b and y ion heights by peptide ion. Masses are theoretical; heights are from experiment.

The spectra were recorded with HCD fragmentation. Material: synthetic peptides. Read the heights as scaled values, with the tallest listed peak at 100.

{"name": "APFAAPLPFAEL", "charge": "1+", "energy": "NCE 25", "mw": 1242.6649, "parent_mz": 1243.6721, "ions": [[316.1656,14,"b3+"],[332.1816,1,"y3+"],[387.2027,22,"b4+"],[458.2398,33,"b5+"],[555.2925,12,"b6+"],[576.3028,74,"y5+"],[668.3766,87,"b7+"],[689.3868,3,"y6+"],[765.4294,3,"b8+"],[786.4396,100,"y7+"],[857.4767,27,"y8+"],[912.4978,17,"b9+"],[928.5139,8,"y9+"],[983.5349,21,"b10+"],[1075.5823,3,"y10+"],[1112.5775,47,"b11+"],[1172.6350,3,"y11+"]]}

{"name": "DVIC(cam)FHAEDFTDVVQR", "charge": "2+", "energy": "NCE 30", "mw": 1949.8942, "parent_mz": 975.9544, "ions": [[175.1190,11,"y1+"],[215.1026,25,"b2+"],[303.1775,11,"y2+"],[328.1867,21,"b3+"],[402.2459,14,"y3+"],[488.2173,17,"b4+"],[501.3144,39,"y4+"],[616.3413,6,"y5+"],[635.2858,8,"b5+"],[658.8151,54,"y11++"],[717.3890,11,"y6+"],[732.3493,26,"y12++"],[772.3447,35,"b6+"],[812.3646,73,"y13++"],[843.3818,20,"b7+"],[864.4574,31,"y7+"],[868.9067,49,"y14++"],[918.4409,20,"y15++"],[972.4244,12,"b8+"],[979.4843,27,"y8+"],[1087.4513,15,"b9+"],[1108.5270,52,"y9+"],[1179.5641,100,"y10+"],[1234.5198,6,"b10+"],[1316.6229,65,"y11+"],[1450.5944,12,"b12+"],[1463.6914,30,"y12+"],[1549.6627,3,"b13+"],[1623.7220,20,"y13+"]]}

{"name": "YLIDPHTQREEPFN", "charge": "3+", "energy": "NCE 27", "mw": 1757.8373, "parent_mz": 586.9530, "ions": [[133.0608,6,"y1+"],[277.1547,26,"b2+"],[280.1292,1,"y2+"],[370.1923,1,"b6++"],[377.1819,10,"y3+"],[390.2387,1,"b3+"],[505.2657,8,"b4+"],[579.2703,7,"y9++"],[627.7968,100,"y10++"],[685.3102,6,"y11++"],[691.8386,2,"b11++"],[740.3650,2,"b12++"],[741.8522,41,"y12++"],[791.3682,1,"y6+"],[798.3943,14,"y13++"],[813.8992,3,"b13++"],[919.4268,1,"y7+"],[1020.4745,5,"y8+"],[1157.5334,1,"y9+"],[1254.5862,1,"y10+"],[1369.6132,1,"y11+"]]}

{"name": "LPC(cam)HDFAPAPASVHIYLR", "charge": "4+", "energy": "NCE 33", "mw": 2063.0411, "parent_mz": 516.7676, "ions": [[175.1190,9,"y1+"],[211.1441,8,"b2+"],[288.2030,2,"y2+"],[312.1339,8,"b5++"],[351.2083,10,"y5++"],[352.5381,7,"y9+++"],[385.6682,8,"b6++"],[400.7425,2,"y6++"],[408.5680,10,"y11+++"],[421.1867,3,"b7++"],[444.2585,6,"y7++"],[451.2664,10,"y3+"],[469.7131,1,"b8++"],[479.7771,9,"y8++"],[481.2699,1,"y13+++"],[528.3035,100,"y9++"],[563.8220,14,"y10++"],[564.3504,16,"y4+"],[612.3484,15,"y11++"],[618.6420,2,"y16+++"],[623.2606,7,"b5+"],[647.8669,2,"y12++"],[650.9930,5,"y17+++"],[701.4093,18,"y5+"],[770.3290,4,"b6+"],[800.4777,6,"y6+"],[841.3661,12,"b7+"],[887.5098,11,"y7+"],[958.5469,6,"y8+"],[1055.5996,14,"y9+"],[1126.6367,1,"y10+"]]}